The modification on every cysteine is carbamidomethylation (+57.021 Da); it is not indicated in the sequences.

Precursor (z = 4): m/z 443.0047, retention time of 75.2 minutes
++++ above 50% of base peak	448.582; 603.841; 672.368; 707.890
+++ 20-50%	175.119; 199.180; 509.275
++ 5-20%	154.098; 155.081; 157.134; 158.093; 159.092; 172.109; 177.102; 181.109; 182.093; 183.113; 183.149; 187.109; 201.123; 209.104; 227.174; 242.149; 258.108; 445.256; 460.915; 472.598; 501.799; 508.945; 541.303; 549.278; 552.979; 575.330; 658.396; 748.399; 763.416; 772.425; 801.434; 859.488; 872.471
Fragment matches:
| m/z | ion |
|---|---|
| 175.119 | y1 |
| 549.278 | y4 |
| 445.256 | y7^2+ |
| 501.799 | y8^2+ |
| 575.330 | y9^2+ |
| 603.841 | y10^2+ |
| 672.368 | y11^2+ |
| 448.582 | y11^3+ |
| 707.890 | y12^2+ |
| 227.174 | b2 |
| 158.093 | y1-NH3 |
| 801.434 | y6-NH3 |
| 872.471 | y7-NH3 |
| 199.180 | a2 |
| 181.109 | AH-CO internal |
| 209.104 | AH internal |
| 242.149 | LQ internal |
First choice: ILQAHGFLALRPNYR
Certainty: 99%
Precursor mass error: +0.0 ppm | Intensity explained: 65% | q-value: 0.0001 | Source protein: Hydrolase of the alpha/beta superfamily (Rmet_5597, Q1LBM0) | Precursor neutral mass: 1767.990 Da

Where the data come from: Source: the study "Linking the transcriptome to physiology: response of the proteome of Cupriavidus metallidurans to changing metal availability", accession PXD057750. The specimen is from Cupriavidus metallidurans CH34. The sample: medium: Tris-buffered mineral salt medium with sodium gluconate. Proteolytic enzyme: trypsin. Setup: Orbitrap Exploris 480, HCD.